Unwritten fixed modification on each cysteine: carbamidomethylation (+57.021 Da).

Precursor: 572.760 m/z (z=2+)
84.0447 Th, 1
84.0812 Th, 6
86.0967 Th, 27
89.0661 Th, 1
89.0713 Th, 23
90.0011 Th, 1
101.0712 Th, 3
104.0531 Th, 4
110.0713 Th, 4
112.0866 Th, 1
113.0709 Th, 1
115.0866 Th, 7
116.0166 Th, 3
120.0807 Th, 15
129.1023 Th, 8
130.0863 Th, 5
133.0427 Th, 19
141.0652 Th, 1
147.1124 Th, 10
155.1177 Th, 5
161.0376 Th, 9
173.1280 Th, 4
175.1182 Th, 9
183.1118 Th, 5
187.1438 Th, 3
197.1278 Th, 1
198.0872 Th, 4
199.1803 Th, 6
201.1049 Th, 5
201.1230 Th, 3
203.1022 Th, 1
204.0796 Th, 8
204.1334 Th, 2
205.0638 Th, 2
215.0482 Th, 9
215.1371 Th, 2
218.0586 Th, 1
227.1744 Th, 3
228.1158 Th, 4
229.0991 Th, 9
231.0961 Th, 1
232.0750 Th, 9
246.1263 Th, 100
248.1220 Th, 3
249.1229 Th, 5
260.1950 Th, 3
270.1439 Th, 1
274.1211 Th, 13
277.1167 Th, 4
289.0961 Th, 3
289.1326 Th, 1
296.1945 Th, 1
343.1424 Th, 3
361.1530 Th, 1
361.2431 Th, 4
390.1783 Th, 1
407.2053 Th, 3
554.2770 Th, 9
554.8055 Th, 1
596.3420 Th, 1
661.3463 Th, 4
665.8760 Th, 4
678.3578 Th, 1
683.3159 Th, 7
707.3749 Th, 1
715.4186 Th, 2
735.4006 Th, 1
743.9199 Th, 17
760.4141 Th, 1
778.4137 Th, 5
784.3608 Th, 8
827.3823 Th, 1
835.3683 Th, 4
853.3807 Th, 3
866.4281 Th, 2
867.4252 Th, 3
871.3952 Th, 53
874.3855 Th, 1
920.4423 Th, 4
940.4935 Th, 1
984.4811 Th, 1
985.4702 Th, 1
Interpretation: CISTEFTMR - near certain, 99%
Elemental formula: C47H77N13O16S2
Calculated mass: 1143.5053 Da
Explained intensity: 57%
Bonds covered: 7 of 8
Annotation:
84.04 → imm. E-H2O
86.10 → imm. L/I
104.05 → imm. M
112.09 → imm. R-NH3
120.08 → imm. F
133.04 → a1+
173.13 → int(IS-CO)
175.12 → y1+
183.11 → int(IS-H2O)
201.12 → int(IS)
203.10 → int(TE-CO)
231.10 → int(TE)
246.13 → a2+
249.12 → int(FT)
274.12 → b2+
277.12 → int(EF)
289.13 → y2-NH3+
343.14 → b3-H2O+
361.15 → b3+
390.18 → y3-NH3+
407.21 → y3+
554.28 → y4+
683.32 → y5+
784.36 → y6+
853.38 → y7-H2O+
871.40 → y7+
984.48 → y8+

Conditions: In terms of species, the sample is from Homo sapiens. The experiment used HCD for fragmentation.